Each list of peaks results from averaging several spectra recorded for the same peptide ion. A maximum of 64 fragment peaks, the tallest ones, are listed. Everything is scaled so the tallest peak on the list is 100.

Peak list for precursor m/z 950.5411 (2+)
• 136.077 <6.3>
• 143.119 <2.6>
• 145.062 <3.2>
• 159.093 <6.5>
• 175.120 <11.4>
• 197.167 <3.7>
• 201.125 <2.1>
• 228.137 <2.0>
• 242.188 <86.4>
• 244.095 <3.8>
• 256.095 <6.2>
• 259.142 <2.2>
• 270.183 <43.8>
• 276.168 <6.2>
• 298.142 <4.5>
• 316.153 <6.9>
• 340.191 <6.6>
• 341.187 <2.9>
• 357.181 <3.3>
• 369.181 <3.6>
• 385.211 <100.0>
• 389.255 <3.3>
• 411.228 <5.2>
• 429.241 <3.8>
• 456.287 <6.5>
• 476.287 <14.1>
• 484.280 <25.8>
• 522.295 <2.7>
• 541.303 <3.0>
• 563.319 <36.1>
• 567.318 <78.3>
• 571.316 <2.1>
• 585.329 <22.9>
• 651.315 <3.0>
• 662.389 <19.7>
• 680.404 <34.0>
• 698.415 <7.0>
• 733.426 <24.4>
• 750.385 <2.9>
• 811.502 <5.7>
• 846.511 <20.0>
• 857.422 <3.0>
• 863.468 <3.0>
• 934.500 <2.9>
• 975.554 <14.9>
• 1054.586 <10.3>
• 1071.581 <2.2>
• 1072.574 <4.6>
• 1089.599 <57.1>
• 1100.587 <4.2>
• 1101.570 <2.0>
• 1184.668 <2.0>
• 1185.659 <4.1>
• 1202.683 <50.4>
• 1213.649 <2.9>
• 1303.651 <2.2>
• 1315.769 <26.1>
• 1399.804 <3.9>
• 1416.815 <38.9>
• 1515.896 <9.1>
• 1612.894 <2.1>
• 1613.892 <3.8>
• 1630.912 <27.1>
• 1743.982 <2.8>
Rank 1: (cam)-VLDVTLLNELAVSSLTR
Confidence in the match: almost certain
Modifications: carbamidomethylation on the N-terminus
Chemical formula: C83H146N22O28
Explained intensity: 90%
Bonds covered: 15 of 16
From protein: 7-cyano-7-deazaguanine synthase (queC, P77756)
Protein's organism: Escherichia coli
Residues the ladder does not order: V1-L2
Peak assignments: y1 +R at 175.120 | y2 +T at 276.168 | y3 +L at 389.255 | y4 +S at 476.287 | y5 +S at 563.319 | y6 +V at 662.389 | y7 +A at 733.426 | y8 +L at 846.511 | y9 +E at 975.554 | y10 +N at 1089.599 | y11 +L at 1202.683 | y12 +L at 1315.769 | y13 +T at 1416.815 | y14 +V at 1515.896 | y15 +D at 1630.912 | b2 +(cam)-VL at 270.183 | b3 +D at 385.211 | b4 +V at 484.280 | b5 +T at 585.329 | b6 +L at 698.415 | b7 +L at 811.502 | b9 +NE at 1054.586 | y2-17 at 259.142 | y10-18 at 1071.581 | y10-17 at 1072.574 | y11-18 at 1184.668 | y11-17 at 1185.659 | y15-18 at 1612.894 | y15-17 at 1613.892 | b5-18 at 567.318 | b6-18 at 680.404 | a2 at 242.188 | a4 at 456.287 | internal VT at 201.125 | internal LN at 228.137 | internal NE at 244.095 | internal DVT-18 at 298.142 | internal DVT at 316.153 | internal LNE at 357.181 | internal LDVT at 429.241

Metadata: The sample originates from Escherichia coli. Fragmentation method: HCD.